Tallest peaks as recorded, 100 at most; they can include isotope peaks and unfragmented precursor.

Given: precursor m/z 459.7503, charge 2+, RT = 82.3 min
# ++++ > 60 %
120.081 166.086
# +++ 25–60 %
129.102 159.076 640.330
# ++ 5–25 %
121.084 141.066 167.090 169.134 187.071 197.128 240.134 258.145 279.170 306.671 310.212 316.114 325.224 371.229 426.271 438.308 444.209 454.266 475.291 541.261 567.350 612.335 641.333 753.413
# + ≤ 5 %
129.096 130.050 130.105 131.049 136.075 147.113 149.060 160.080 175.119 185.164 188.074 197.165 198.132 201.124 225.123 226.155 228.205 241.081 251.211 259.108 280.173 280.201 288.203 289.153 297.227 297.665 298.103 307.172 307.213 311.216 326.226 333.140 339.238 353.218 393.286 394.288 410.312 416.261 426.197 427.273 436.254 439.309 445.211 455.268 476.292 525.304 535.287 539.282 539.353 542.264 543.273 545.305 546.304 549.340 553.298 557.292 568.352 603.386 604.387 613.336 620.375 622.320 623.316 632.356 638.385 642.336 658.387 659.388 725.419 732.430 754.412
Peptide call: DAEKPVLF (prob. 0.99)
PTMs: none
Calculated mass: 917.4858 Da
Precursor mass error: +0.2 ppm
Bonds covered: 6 of 7
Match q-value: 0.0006
From protein: Deoxycytidine kinase (DCK, P27707)
Cleavage: one end was not made by the enzyme
Labelled peaks: imm F 120.08, imm F 13C 121.08, a2+ 159.08, a2+ 13C 160.08, y1+ 166.09, y1+ 13C 167.09, internal PV-CO 169.13, b2+ 187.07, b2+ 13C 188.07, internal PV 197.13, internal PV 13C 198.13, internal KP 226.16, internal EK-H2O 240.13, internal EK 258.15, y2+ 279.17, y2+ 13C 280.17, b3-H2O+ 298.10, internal PVL 310.21, internal PVL 13C 311.22, b3+ 316.11, internal KPV 325.22, internal KPV 13C 326.23, b4-H2O+ 426.20, internal KPVL 438.31, internal KPVL 13C 439.31, b4+ 444.21, b4+ 13C 445.21, internal EKPV 454.27, internal EKPV 13C 455.27, y4+ 475.29, y4+ 13C 476.29, b5+ 541.26, b5+ 13C 542.26, y5+ 603.39, y5+ 13C 604.39, a6+ 612.34, a6+ 13C 613.34, b6-H2O+ 622.32, b6+ 640.33, b6+ 13C 641.33, b6+ 13C2 642.34, a7+ 725.42, y6+ 732.43, b7+ 753.41, b7+ 13C 754.41

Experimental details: The biological material was derived from Homo sapiens. Sample conditions: strain: MOLM-14; material: cells; genotype: NRAS G12C; extract: multiplexed kinase inhibitor bead enrichment. Proteins were proteolysed with trypsin. How were the spectra acquired? On Q Exactive HF, using HCD.